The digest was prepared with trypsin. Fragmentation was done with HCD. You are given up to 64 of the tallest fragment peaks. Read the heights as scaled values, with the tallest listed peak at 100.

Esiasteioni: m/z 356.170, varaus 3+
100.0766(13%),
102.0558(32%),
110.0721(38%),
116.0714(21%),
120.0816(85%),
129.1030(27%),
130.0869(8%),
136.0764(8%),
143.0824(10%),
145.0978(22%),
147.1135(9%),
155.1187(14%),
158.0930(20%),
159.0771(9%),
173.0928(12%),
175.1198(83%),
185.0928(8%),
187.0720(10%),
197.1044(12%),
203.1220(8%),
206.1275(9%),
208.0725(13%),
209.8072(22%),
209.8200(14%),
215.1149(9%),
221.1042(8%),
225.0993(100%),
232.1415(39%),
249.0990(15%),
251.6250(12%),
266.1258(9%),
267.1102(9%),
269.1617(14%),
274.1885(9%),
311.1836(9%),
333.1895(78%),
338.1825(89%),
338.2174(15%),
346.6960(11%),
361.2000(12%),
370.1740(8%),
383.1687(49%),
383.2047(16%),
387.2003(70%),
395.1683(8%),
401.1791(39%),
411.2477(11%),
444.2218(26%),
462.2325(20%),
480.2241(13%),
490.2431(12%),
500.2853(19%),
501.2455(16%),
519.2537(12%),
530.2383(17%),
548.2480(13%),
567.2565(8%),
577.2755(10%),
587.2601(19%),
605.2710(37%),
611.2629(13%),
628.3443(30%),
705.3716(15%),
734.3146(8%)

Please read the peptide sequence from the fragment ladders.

The precursor, m/z 356.170 with charge state 3+, has neutral mass 1065.488 Da.

We read the y series from the C-terminus, starting from water plus a proton (19.018):
y1 175.1198: +156.1020 = R
y2 232.1415: +57.0217 = G
y3 333.1895: +101.0480 = T
y4 462.2325: +129.0430 = E
y5 519.2537: +57.0212 = G
Delta mass, final y ion to intact peptide (MH+): 547.24 = a gap (residues unknown)

The b-ion series, read from the N-terminus, with a start of 1.007 (one proton):
b 401.1791: +400.1718 = a gap (residues unknown)
b 548.2480: +147.0689 = F
b 605.2710: +57.0230 = G
b 734.3146: +129.0436 = E
How far from the last b ion to MH+ minus water? 314.17 = a gap that could be K + W

These steps get as far as [gap 400.1718]FGETGR, leaving the gaps open.

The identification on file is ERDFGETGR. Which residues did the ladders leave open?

- ERD: calculated 400.171, observed 400.1718
Its calculated mass is 1065.484 Da, and the precursor gives 1065.488.

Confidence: 99%
Fragment annotation: 102.0558 -> a1; 120.0816 -> Imm-F; 158.0930 -> y1-NH3; 159.0771 -> internal-TG; 175.1198 -> y1; 187.0720 -> internal-GE; 215.1149 -> y2-NH3; 232.1415 -> y2; 333.1895 -> y3; 383.1687 -> b3-H2O; 401.1791 -> b3; 444.2218 -> y4-H2O; 462.2325 -> y4; 501.2455 -> y5-H2O; 519.2537 -> y5; 530.2383 -> b4-H2O; 548.2480 -> b4; 577.2755 -> a5; 587.2601 -> b5-H2O; 605.2710 -> b5; 734.3146 -> b6